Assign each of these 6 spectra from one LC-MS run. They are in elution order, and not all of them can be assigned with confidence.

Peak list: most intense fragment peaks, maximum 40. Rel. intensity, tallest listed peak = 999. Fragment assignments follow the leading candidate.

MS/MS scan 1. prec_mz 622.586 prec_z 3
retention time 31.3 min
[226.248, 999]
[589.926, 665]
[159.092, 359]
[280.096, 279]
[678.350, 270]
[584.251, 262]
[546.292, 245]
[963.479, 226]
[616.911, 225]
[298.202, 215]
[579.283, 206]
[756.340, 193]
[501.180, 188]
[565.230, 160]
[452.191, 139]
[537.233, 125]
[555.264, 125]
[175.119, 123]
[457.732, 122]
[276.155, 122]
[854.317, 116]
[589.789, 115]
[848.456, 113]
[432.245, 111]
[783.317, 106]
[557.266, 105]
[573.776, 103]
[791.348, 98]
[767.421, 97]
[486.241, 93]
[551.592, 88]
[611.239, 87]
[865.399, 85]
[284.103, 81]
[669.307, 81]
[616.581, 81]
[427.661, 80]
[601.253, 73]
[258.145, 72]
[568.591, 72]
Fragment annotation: 159.092 is Imm-W | 175.119 is y1 | 284.103 is b2-NH3 | 427.661 is y7 2+ | 452.191 is y8-H3PO4 2+ | 457.732 is b8-H3PO4 2+ | 486.241 is b4 | 501.180 is y8 2+ | 555.264 is b5-H3PO4 | 589.926 is precursor-H3PO4 3+ | 601.253 is precursor-CH4SO 3+ | 616.581 is precursor-H2O 3+ | 616.911 is precursor-NH3 3+ | 669.307 is y6-H3PO4 | 756.340 is y7-H3PO4 | 767.421 is b7-H3PO4 | 783.317 is y13 2+ | 791.348 is y14-H3PO4 2+ | 854.317 is y7 | 865.399 is b7
Suggested sequence: WNKGS[Phospho]LVM[Oxidation]SNS[Phospho]SSHR (prob. 0.70) or WNKGS[Phospho]LVM[Oxidation]SNSS[Phospho]SHR (prob. 0.15) or WNKGS[Phospho]LVM[Oxidation]SNSSS[Phospho]HR (prob. 0.10)

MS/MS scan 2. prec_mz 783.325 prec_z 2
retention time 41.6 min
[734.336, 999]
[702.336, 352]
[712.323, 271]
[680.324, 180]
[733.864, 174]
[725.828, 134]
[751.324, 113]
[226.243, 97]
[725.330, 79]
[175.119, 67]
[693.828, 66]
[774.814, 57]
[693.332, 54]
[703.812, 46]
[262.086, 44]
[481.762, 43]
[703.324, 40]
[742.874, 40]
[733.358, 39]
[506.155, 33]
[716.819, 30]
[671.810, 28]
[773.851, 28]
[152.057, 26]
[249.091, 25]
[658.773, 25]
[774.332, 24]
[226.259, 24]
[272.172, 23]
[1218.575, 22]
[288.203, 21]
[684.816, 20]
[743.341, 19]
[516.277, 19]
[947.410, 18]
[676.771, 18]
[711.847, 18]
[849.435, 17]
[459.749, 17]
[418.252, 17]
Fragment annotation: 175.119 is y1 | 262.086 is b2 | 418.252 is y3 | 481.762 is y8-H3PO4 2+ | 506.155 is b4 | 734.336 is precursor-H3PO4 2+ | 751.324 is precursor-CH4SO 2+ | 774.814 is precursor-NH3 2+ | 849.435 is y7-H3PO4 | 947.410 is y7
Suggested sequence: NM[Oxidation]EDIFNTS[Phospho]SRR (prob. 0.60) or NM[Oxidation]EDIFNT[Phospho]SSRR (prob. 0.20) or NM[Oxidation]EDIFNTSS[Phospho]RR (prob. 0.05)

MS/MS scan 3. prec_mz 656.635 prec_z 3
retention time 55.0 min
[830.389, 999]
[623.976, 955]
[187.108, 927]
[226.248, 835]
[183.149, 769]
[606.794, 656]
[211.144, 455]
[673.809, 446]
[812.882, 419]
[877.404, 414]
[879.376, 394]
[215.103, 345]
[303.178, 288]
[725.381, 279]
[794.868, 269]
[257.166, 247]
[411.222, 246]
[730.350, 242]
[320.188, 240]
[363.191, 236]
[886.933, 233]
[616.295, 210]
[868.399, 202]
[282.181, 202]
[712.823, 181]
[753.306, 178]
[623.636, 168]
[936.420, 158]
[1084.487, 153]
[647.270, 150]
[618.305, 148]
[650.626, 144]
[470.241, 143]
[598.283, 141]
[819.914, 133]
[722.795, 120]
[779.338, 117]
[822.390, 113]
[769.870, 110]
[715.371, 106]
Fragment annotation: 187.108 is a2 | 215.103 is b2 | 303.178 is y2 | 623.976 is precursor-H3PO4 3+ | 712.823 is y12 2+ | 715.371 is y6 | 812.882 is y14 2+ | 868.399 is y15-H2O 2+ | 877.404 is y15 2+
Suggested sequence: DVESIESTS[Phospho]PKPSLDQR (prob. 0.60) or DVESIES[Phospho]TSPKPSLDQR (prob. 0.15) or DVESIEST[Phospho]SPKPSLDQR (prob. 0.05)

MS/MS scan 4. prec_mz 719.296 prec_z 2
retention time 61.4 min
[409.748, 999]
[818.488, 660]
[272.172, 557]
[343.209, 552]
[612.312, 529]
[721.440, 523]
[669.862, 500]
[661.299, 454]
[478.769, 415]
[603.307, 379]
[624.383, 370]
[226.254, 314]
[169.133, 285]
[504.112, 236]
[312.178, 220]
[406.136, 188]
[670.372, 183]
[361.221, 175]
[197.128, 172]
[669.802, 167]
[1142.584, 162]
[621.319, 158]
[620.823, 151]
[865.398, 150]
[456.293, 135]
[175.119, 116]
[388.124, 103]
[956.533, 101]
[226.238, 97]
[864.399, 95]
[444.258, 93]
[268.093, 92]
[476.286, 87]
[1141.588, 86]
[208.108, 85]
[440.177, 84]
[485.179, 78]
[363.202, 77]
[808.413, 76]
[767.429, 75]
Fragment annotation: 175.119 is y1 | 268.093 is b3-H3PO4 | 272.172 is y2 | 343.209 is y3 | 361.221 is y7 2+ | 363.202 is int PPPA | 409.748 is y8 2+ | 444.258 is y9-H3PO4 2+ | 456.293 is y4 | 476.286 is int PPPAL | 624.383 is y6 | 721.440 is y7 | 818.488 is y8
Suggested sequence: [Gln->pyro-Glu]-QS[Phospho]SSS[Phospho]PPPALAPR (prob. 0.55) or [Gln->pyro-Glu]-QSS[Phospho]SS[Phospho]PPPALAPR (prob. 0.25) or [Gln->pyro-Glu]-QSSS[Phospho]S[Phospho]PPPALAPR (prob. 0.15)

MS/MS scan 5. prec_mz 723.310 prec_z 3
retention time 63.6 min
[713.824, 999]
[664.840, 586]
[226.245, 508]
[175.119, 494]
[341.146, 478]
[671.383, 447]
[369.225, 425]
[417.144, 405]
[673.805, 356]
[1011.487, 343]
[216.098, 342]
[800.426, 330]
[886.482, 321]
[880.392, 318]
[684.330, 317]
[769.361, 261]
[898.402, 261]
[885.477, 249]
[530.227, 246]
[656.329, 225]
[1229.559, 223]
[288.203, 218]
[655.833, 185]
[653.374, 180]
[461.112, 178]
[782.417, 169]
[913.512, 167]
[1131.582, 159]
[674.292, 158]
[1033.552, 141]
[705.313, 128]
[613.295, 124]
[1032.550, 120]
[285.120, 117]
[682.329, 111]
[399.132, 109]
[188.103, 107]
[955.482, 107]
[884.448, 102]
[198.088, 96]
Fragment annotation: 175.119 is y1 | 369.225 is y3 | 613.295 is y5 | 684.330 is y6 | 884.448 is y8 | 955.482 is y9
Suggested sequence: SESNS[Phospho]PSEDTVATVAEDPPR (prob. 0.45) or S[Phospho]ESNSPSEDTVATVAEDPPR (prob. 0.20) or SESNSPSEDT[Phospho]VATVAEDPPR (prob. 0.10) or SESNSPS[Phospho]EDTVATVAEDPPR (prob. 0.05)

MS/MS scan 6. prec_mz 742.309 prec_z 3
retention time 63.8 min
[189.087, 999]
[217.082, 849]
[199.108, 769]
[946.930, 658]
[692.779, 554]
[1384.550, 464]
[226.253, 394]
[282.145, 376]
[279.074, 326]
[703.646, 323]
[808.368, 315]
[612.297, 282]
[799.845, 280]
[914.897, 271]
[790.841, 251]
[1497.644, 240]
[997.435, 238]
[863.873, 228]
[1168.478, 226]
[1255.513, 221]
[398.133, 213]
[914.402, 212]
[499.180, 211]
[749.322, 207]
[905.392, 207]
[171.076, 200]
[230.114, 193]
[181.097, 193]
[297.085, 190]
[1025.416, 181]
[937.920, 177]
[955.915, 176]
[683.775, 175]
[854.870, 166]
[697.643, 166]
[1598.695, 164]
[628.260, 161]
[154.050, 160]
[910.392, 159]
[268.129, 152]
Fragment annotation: 189.087 is a2 | 199.108 is y2-H3PO4 | 217.082 is b2 | 230.114 is int TQ | 279.074 is y2-H2O | 297.085 is y2 | 398.133 is y3 | 499.180 is y4 | 628.260 is b11 2+ | 683.775 is b12-H2O 2+ | 692.779 is b12 2+ | 749.322 is b13 2+ | 790.841 is b14-H2O 2+ | 799.845 is b14 2+ | 854.870 is b15-H2O 2+ | 863.873 is b15 2+ | 905.392 is b16-H2O 2+ | 910.392 is b8 | 914.402 is b16 2+ | 914.897 is b16 2+ isotope | 955.915 is b17-H2O 2+ | 1025.416 is b9 | 1255.513 is b11 | 1384.550 is b12 | 1497.644 is b13 | 1598.695 is b14
Suggested sequence: SEGEQEHLDTEELTQTTT[Phospho]P (prob. 0.98)
Mods: phosphorylation on T18 | Formula: C87H138N23O43P

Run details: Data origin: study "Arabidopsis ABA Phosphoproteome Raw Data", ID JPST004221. The sample originates from Arabidopsis thaliana. Experimental condition: strain: Col-0; genotype: wild type; material: root; treatment: abscisic acid (ABA); dose: 50 µM; time: 0 min; extract: phosphopeptide enrichment (HAMMOC). Protein cleavage by trypsin. Setup: Q Exactive, HCD.